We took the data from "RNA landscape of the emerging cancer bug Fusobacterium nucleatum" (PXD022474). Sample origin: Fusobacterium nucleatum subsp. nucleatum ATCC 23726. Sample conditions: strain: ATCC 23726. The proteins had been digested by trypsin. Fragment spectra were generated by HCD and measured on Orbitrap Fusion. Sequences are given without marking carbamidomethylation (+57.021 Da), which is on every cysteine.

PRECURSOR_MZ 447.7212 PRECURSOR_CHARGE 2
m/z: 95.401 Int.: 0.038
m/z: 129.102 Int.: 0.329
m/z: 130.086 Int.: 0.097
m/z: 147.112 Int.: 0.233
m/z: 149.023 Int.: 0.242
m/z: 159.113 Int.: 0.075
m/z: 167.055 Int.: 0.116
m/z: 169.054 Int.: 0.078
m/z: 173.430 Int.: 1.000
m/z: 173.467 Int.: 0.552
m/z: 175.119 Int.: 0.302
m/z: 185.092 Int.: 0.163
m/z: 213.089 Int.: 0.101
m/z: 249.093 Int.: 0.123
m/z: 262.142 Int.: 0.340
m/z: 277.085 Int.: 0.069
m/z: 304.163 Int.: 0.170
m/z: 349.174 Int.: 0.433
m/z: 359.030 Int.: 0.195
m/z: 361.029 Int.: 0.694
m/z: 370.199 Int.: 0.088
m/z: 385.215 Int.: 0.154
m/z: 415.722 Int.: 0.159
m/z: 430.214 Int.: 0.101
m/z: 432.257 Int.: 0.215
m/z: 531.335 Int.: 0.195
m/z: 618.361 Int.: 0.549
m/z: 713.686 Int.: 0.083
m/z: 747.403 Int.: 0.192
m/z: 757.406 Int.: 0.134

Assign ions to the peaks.
y5 618.361, y1 175.119, y3 432.257, y4 531.335, y6 747.403, y2 304.163, precursor-CH4SO^2 415.722, a2 249.093, b2-CH4SO 213.089, b2 277.085

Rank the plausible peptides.
1. M(ox)ESVKER - 99%

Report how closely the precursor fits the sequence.
Theoretical m/z = 447.7211, thus error = +0.2 ppm.

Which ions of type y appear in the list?
y1, y2, y3, y4, y5 and y6.